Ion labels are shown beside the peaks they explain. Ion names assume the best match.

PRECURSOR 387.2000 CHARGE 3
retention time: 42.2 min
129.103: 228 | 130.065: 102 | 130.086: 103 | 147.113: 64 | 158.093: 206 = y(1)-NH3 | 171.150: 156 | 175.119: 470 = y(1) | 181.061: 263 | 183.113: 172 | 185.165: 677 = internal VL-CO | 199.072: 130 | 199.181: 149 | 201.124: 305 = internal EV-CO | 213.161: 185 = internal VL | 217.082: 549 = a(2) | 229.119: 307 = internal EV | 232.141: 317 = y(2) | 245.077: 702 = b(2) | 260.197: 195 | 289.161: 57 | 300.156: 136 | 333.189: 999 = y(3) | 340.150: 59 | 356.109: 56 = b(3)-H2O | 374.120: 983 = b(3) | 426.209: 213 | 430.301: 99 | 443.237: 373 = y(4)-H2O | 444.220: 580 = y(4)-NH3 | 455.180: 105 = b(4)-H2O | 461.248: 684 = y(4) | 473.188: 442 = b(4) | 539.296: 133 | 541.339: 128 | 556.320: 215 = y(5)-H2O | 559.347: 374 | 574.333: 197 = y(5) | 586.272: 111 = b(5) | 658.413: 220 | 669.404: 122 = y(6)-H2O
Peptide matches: {"DQ(+0.98)EVLLQTGR": "90%"}
Mods: deamidation on Q2; Monoisotopic mass: 1158.5881 Da; Matched intensity: 74%; Protein: Rap1 GTPase-GDP dissociation stimulator 1 (RAP1GDS1, P52306); Measured neutral mass: 1158.578 Da; Stretches of unproven order: D1-Q2

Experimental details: Sample: Homo sapiens. Digested with trypsin. The method of fragmentation was HCD.